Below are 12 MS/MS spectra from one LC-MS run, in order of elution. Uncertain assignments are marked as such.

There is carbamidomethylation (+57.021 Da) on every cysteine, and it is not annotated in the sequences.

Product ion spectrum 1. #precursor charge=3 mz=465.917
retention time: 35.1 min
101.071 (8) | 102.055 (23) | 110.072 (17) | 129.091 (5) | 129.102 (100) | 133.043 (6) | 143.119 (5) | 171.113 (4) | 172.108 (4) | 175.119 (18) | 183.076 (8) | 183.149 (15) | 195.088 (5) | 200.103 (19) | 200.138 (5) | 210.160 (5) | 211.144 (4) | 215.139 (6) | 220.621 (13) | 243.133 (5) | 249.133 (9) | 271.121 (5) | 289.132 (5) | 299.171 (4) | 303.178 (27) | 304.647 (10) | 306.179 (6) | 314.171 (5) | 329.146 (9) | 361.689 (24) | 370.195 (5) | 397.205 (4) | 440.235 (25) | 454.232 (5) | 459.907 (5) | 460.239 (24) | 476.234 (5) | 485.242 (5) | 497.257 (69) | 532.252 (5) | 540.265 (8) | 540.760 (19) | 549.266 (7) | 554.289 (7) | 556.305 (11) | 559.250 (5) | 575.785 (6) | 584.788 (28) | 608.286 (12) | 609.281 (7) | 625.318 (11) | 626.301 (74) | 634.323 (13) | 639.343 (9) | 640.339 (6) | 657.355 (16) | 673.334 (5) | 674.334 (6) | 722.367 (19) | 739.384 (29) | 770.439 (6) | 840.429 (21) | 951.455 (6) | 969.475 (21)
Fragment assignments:
y1 175.119
y2 303.178
y3 440.235
y3²⁺ 220.621
y4 497.257
y4²⁺ 249.133
y5 626.301
y6 739.384
y6²⁺ 370.195
y7 840.429
y8 969.475
y8²⁺ 485.242
y9²⁺ 549.266
y10²⁺ 584.788
y11²⁺ 634.323
b5 556.305
b6 657.355
b7 770.439
y5-H2O 608.286
y5-H2O²⁺ 304.647
y8-H2O 951.455
y8-H2O²⁺ 476.234
y9-H2O²⁺ 540.265
y9-NH3²⁺ 540.760
y10-H2O²⁺ 575.785
y11-H2O²⁺ 625.318
b2-H2O 210.160
b2-NH3 211.144
b6-H2O 639.343
p-H2O³⁺ 459.907
p-NH3³⁺ 460.239
internal VA-CO 143.119
internal VA 171.113
internal AQ-CO 172.108
internal GH 195.088
internal AQ 200.103
internal TL 215.139
internal LE 243.133
internal VAQ 299.171
internal AQE 329.146
imm(Q) 101.071
imm(E) 102.055
imm(H) 110.072
Hits:
#1 KVAQETLEGHQR | 0.99

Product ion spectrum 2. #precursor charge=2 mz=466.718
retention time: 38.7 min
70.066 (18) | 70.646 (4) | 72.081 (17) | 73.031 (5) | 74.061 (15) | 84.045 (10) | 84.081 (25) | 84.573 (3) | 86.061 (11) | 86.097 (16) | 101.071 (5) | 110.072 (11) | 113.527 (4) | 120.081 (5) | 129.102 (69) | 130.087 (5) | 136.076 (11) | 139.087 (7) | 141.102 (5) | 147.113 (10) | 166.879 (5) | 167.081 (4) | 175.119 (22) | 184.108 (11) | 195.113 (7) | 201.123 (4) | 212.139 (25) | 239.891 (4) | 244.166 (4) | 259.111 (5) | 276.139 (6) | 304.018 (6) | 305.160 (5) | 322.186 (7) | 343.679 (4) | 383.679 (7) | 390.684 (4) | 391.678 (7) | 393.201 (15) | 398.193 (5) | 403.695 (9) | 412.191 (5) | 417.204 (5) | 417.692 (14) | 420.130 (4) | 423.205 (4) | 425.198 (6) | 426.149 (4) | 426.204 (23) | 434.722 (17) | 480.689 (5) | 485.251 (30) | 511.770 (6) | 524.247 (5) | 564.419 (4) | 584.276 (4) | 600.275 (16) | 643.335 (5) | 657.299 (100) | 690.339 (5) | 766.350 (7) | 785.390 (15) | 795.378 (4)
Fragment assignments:
y1 175.119
y2 322.186
y3 485.251
y4 600.275
y5 657.299
y6 785.390
y6²⁺ 393.201
b2 276.139
b2-CH4SO 212.139
b2-NH3 259.111
a3 305.160
p-CH4SO²⁺ 434.722
imm(K-NH3) 84.081
imm(F) 120.081
imm(Y) 136.076
Hits:
#1 M(+15.99)KGDYFR | 0.95

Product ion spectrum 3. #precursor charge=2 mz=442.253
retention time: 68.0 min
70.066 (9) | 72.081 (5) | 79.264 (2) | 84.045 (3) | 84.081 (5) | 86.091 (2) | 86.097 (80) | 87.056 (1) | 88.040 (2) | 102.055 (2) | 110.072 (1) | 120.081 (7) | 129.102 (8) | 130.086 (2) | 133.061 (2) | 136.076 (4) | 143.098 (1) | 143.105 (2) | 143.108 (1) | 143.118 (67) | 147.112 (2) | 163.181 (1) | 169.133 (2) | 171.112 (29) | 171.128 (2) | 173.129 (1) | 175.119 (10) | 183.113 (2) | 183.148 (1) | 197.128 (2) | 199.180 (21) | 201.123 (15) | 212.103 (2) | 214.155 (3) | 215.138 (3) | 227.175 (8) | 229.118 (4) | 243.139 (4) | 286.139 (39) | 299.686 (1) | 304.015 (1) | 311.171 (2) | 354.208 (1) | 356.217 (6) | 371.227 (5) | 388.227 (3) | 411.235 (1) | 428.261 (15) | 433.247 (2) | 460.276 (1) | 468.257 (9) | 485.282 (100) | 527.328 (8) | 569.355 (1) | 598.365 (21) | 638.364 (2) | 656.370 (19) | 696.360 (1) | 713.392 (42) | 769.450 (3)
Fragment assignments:
y1 175.119
y3 388.227
y4 485.282
y5 598.365
y5²⁺ 299.686
y6 713.392
b2 171.112
b3 286.139
y4-NH3 468.257
y6-NH3 696.360
a2 143.118
p-H2O²⁺ 433.247
internal LD-CO 201.123
internal PN 212.103
internal LD 229.118
internal PNV 311.171
imm(P) 70.066
imm(V) 72.081
imm(L/I) 86.097
imm(N) 87.056
imm(D) 88.040
Hits:
#1 GLDIPNVR | 0.80

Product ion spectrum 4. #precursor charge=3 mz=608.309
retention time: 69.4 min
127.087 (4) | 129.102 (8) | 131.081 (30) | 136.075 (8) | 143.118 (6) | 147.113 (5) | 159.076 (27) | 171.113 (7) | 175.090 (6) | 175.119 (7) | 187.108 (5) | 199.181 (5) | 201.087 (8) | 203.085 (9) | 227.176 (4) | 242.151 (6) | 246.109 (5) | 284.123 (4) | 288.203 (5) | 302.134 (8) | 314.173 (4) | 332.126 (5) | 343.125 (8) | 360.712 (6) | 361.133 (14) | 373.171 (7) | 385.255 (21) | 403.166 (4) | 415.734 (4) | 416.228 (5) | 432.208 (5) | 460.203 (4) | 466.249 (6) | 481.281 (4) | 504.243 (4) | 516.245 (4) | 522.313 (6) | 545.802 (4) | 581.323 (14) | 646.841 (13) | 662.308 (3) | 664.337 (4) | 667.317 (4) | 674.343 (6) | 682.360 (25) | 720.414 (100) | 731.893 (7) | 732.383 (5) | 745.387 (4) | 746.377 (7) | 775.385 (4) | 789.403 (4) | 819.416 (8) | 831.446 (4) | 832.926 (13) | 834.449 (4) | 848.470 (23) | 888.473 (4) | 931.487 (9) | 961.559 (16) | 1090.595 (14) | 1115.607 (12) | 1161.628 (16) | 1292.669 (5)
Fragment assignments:
y1 175.119
y2 288.203
y3 385.255
y4 522.313
y6 720.414
y6²⁺ 360.712
y7 848.470
y8 961.559
y8²⁺ 481.281
y7-NH3 831.446
y7-H2O²⁺ 415.734
y7-NH3²⁺ 416.228
y12-H2O²⁺ 674.343
Hits:
#1 AASDIAM(+15.99)ADLQPTHPIR | 0.85

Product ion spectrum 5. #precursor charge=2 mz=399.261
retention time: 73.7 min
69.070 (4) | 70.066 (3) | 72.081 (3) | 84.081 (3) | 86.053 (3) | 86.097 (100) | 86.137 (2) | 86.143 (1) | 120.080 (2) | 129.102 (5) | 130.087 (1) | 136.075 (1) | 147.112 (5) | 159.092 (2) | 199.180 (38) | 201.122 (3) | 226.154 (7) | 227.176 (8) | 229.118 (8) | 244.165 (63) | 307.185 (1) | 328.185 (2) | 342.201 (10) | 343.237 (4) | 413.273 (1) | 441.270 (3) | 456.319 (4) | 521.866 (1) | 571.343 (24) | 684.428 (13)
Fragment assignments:
y1 147.112
y2 244.165
y3 343.237
y4 456.319
y5 571.343
y6 684.428
b2 227.176
b3 342.201
y1-H2O 129.102
y1-NH3 130.087
y2-H2O 226.154
a2 199.180
internal LD-CO 201.122
internal LD 229.118
internal DLV 328.185
internal LDLV 441.270
imm(P) 70.066
imm(V) 72.081
imm(K-NH3) 84.081
imm(L/I) 86.097
Hits:
#1 LLDLVPK | 0.30
#2 ILDIVPK | 0.30
#3 ILDLVPK | 0.30
Mass alone cannot separate the I and L versions.

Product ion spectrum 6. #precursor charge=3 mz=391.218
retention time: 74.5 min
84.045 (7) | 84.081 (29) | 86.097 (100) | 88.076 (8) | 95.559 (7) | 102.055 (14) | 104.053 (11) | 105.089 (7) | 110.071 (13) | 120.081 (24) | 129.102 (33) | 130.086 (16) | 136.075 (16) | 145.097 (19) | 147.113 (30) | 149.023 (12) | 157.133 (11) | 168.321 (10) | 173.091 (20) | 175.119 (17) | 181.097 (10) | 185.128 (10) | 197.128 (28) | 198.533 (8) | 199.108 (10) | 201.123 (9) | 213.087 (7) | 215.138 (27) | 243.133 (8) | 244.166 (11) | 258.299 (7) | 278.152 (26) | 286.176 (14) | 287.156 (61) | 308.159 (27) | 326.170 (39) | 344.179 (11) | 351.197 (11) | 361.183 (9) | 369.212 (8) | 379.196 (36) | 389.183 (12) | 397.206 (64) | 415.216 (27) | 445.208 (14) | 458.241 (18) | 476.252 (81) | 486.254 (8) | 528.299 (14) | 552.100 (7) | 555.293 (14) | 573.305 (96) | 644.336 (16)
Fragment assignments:
y1 147.113
y2 278.152
y3 379.196
y4 476.252
y5 573.305
y5²⁺ 287.156
y6 644.336
b2 243.133
b3 344.179
b4 415.216
b5 528.299
y1-H2O 129.102
y1-NH3 130.086
y3-H2O 361.183
y3-H2O²⁺ 181.097
y4-H2O 458.241
y5-H2O 555.293
b3-H2O 326.170
b4-H2O 397.206
a1 102.055
a2 215.138
internal TA-CO 145.097
internal AL-CO 157.133
internal TA 173.091
internal AL 185.128
internal PT 199.108
internal ITA 286.176
imm(E-H2O) 84.045
imm(K-NH3) 84.081
imm(L/I) 86.097
imm(M) 104.053
Hits:
#1 EITALAPPTMK | 0.99

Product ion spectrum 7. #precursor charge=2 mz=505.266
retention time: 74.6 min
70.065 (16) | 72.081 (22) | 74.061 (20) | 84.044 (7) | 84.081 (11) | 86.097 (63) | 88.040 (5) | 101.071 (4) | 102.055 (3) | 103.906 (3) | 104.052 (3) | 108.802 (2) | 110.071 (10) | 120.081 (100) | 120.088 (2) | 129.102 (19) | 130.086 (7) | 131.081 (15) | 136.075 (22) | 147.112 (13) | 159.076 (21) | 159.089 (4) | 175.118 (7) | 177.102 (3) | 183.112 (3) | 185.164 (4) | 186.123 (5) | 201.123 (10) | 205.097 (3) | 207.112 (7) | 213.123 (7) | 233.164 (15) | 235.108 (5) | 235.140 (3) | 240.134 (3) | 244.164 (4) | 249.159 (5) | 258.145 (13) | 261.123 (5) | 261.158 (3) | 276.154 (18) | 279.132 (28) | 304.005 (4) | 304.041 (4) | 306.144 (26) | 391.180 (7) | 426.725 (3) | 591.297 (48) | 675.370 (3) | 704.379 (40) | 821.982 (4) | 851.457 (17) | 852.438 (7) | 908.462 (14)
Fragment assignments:
y1 147.112
y2 276.154
y3 391.180
y5 591.297
y6 704.379
y8 908.462
b2 159.076
b3 306.144
y1-H2O 129.102
y1-NH3 130.086
y2-H2O 258.145
a1 74.061
a2 131.081
internal GF-CO 177.102
internal LS-H2O 183.112
internal LS 201.123
internal GF 205.097
internal FL-CO 233.164
internal FL 261.158
imm(E-H2O) 84.044
imm(K-NH3) 84.081
imm(L/I) 86.097
imm(D) 88.040
imm(E) 102.055
imm(F) 120.081
Hits:
#1 TGFLSLDEK | 0.98

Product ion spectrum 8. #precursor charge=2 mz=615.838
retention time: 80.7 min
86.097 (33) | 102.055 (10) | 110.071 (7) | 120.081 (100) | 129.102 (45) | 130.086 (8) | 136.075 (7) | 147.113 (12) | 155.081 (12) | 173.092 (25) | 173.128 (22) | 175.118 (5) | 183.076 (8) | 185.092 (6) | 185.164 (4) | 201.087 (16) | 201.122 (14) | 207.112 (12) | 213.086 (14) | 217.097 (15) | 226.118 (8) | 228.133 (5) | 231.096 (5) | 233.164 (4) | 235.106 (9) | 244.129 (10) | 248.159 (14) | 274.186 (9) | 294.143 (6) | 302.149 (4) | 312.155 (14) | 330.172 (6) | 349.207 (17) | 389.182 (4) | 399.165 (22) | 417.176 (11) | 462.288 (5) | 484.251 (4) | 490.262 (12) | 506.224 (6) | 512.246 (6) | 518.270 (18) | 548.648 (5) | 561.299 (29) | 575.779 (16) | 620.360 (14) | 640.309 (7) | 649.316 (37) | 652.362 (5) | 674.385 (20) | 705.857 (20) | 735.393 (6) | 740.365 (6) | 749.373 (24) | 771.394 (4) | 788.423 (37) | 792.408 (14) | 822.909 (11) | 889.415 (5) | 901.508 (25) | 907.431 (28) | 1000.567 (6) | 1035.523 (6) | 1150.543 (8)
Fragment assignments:
y1 175.118
y5 561.299
y6 674.385
y7 788.423
y8 901.508
y9 1000.567
b2 231.096
y7-NH3 771.394
b2-H2O 213.086
b3-H2O 312.155
b6-H2O 652.362
imm(L/I) 86.097
imm(E) 102.055
Hits:
#1 TEVLNIGDTLR | 0.98
Probable co-eluting peptide: EAFSLFDKDGDGTITTK (3+), giving y1 147.113, b2 201.087, y2 248.159, y3 349.207, y4 462.288, y6 620.360, y8 792.408, y9 907.431, y10 1035.523

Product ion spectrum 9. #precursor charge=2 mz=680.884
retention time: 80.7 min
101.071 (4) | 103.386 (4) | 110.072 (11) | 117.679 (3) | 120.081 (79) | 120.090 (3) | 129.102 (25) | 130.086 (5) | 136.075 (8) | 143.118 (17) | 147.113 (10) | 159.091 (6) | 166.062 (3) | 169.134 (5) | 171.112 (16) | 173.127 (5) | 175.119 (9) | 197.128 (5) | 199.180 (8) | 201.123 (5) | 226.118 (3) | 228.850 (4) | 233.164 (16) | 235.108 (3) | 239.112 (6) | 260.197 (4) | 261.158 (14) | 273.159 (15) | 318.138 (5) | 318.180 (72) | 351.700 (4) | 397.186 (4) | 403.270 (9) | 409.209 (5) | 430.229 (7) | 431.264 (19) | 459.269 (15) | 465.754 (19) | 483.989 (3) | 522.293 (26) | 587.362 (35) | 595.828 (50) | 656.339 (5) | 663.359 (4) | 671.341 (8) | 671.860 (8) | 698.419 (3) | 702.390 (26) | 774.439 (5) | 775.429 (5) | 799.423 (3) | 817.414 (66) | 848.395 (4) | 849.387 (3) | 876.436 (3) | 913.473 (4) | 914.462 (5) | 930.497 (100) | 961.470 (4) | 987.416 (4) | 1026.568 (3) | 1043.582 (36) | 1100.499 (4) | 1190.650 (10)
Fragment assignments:
y1 175.119
y4 459.269
y5 587.362
y6 702.390
y6²⁺ 351.700
y7 817.414
y7²⁺ 409.209
y8 930.497
y8²⁺ 465.754
y9 1043.582
y9²⁺ 522.293
y10 1190.650
y10²⁺ 595.828
b2 171.112
b3 318.180
b4 431.264
y8-NH3 913.473
y9-NH3 1026.568
a2 143.118
a4 403.270
internal LF-CO 233.164
internal LF 261.158
imm(F) 120.081
Hits:
#1 GLFIIDDKGNLR | 0.99

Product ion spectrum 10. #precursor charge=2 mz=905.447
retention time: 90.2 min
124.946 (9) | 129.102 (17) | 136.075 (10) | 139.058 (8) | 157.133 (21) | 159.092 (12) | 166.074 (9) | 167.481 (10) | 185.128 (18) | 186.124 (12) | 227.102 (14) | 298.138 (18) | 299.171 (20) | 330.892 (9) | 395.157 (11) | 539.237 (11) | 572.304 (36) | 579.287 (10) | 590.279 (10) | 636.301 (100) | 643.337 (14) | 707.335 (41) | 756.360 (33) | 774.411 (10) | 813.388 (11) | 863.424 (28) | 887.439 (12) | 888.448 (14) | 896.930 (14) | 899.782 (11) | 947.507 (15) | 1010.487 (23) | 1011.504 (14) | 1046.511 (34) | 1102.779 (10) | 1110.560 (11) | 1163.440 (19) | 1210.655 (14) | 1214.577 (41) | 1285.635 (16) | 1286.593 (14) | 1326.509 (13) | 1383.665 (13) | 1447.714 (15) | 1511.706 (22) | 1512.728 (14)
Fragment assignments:
y6 636.301
y7 707.335
y9 863.424
y10 1010.487
y11²⁺ 579.287
y12 1214.577
y13 1285.635
y15 1511.706
y15²⁺ 756.360
y16²⁺ 813.388
b2 185.128
b3 299.171
y1-H2O 129.102
y6-CH4SO 572.304
y7-CH4SO 643.337
y15-CH4SO 1447.714
a2 157.133
p-NH3²⁺ 896.930
internal PE 227.102
internal PEA 298.138
Hits:
#1 AINPEAGFFGVAPGTSM(+15.99)K | 0.98

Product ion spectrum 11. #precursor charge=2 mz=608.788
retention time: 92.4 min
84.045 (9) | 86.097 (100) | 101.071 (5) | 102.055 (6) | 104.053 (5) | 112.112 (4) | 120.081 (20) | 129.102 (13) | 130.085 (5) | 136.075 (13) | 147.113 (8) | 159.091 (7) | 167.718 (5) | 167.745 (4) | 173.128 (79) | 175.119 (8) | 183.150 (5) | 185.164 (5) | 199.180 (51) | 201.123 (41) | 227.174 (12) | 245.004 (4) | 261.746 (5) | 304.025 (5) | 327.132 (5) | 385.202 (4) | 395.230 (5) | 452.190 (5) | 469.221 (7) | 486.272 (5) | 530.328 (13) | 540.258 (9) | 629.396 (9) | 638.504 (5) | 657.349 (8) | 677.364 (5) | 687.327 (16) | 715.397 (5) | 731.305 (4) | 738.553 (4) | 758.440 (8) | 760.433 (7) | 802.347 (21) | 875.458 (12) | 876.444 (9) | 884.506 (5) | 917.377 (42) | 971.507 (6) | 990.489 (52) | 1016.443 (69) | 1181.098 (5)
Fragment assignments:
y1 175.119
y3 469.221
y4 540.258
y5 687.327
y6 802.347
y7 917.377
y8 1016.443
b2 201.123
y3-NH3 452.190
a2 173.128
imm(L/I) 86.097
imm(M) 104.053
imm(F) 120.081
imm(Y) 136.075
Hits:
#1 SIVDDFAYMR | 0.99
Probable co-eluting peptide: LIDDMVAQALK (2+), giving y1 147.113, b2 227.174, y5 530.328, y6 629.396, y7 760.433, y8 875.458, y9 990.489

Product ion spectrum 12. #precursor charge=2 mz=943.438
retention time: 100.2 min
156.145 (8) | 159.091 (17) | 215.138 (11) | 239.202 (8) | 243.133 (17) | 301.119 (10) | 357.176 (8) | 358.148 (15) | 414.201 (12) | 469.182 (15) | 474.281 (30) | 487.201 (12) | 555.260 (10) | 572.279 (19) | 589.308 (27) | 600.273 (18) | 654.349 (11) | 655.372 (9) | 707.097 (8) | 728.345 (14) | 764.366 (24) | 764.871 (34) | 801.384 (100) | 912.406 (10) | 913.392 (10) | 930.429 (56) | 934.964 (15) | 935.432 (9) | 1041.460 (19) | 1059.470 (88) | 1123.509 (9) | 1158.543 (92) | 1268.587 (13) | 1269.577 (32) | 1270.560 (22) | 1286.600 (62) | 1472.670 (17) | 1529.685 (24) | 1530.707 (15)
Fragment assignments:
y3 474.281
y4 589.308
y6 801.384
y7 930.429
y8 1059.470
y9 1158.543
y10 1286.600
y11 1472.670
y12 1529.685
b2 243.133
b3 357.176
b4 414.201
b5 600.273
b6 728.345
y4-NH3 572.279
y7-H2O 912.406
y7-NH3 913.392
y8-H2O 1041.460
y10-H2O 1268.587
y10-NH3 1269.577
a2 215.138
internal NGW 358.148
imm(W) 159.091
Hits:
#1 IENGWQVEEPDDWLR | 0.99

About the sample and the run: Proteolytic enzyme: trypsin. Instrument: Q Exactive HF; fragmentation: HCD.